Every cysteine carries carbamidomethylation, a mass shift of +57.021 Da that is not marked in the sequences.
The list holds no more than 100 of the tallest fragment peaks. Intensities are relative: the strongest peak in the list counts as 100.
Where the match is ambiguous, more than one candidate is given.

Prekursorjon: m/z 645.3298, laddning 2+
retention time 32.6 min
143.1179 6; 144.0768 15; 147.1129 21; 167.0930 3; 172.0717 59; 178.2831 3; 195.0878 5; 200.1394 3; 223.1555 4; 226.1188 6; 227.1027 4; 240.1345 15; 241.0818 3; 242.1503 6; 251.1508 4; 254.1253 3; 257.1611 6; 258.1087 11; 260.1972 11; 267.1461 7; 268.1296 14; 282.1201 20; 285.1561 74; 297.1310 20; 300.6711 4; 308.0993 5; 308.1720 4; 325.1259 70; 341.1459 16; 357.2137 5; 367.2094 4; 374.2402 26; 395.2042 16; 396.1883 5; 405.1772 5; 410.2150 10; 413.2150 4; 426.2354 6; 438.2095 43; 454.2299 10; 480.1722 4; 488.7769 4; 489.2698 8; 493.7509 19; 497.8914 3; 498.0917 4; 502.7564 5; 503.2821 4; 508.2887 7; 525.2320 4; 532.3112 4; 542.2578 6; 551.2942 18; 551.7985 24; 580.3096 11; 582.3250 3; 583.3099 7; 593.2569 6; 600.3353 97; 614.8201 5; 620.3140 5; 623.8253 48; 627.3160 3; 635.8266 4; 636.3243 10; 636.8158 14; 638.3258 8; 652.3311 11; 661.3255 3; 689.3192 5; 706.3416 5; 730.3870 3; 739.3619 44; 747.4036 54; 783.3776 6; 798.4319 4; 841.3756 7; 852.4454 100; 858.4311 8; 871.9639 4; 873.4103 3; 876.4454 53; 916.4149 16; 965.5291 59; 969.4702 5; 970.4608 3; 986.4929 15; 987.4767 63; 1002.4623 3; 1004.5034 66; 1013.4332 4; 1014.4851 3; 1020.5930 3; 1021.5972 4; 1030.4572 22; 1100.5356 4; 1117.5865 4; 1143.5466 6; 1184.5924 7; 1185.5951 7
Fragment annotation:
| m/z | ion |
|---|---|
| 147.1129 | y1 |
| 260.1972 | y2 |
| 374.2402 | y3 |
| 489.2698 | y4 |
| 652.3311 | y5 |
| 739.3619 | y6 |
| 852.4454 | y7 |
| 965.5291 | y8 |
| 551.7985 | y9(2+) |
| 580.3096 | y10(2+) |
| 325.1259 | b3 |
| 438.2095 | b4 |
| 551.2942 | b5 |
| 638.3258 | b6 |
| 916.4149 | b8 |
| 1030.4572 | b9 |
| 1143.5466 | b10 |
| 357.2137 | y3-NH3 |
| 267.1461 | b5-H2O(2+) |
| 620.3140 | b6-H2O |
| 783.3776 | b7-H2O |
| 1013.4332 | b9-NH3 |
| 297.1310 | a3 |
| 410.2150 | a4 |
| 1002.4623 | a9 |
| 636.3243 | prec-H2O(2+) |
| 636.8158 | prec-NH3(2+) |
| 308.1720 | internal GHI |
| 480.1722 | internal SYDN |
Matches:
* (carb)-SGHILSYDNIK: 85%
Modifications: carbamylation on the N-terminus
Mass error: +3.0 ppm
Intensity explained: 39%
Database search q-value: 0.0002
Observed mass: 1288.645 Da
Another precursor seems to contribute: NGIQEFPENIK/2 at m/z 644.83, with b2 172.0717, b3 285.1561, b4 413.2150, y4 503.2821, b5 542.2578, y5 600.3353, y6 747.4036, y7 876.4454, y8 1004.5034, y9 1117.5865

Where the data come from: The study's record names Homo sapiens and Mus musculus. Sample conditions: genotype: JMJD5 wild type. Protease for the digest: trypsin. For these measurements the instrument was Orbitrap Fusion Lumos and fragmentation was done by HCD.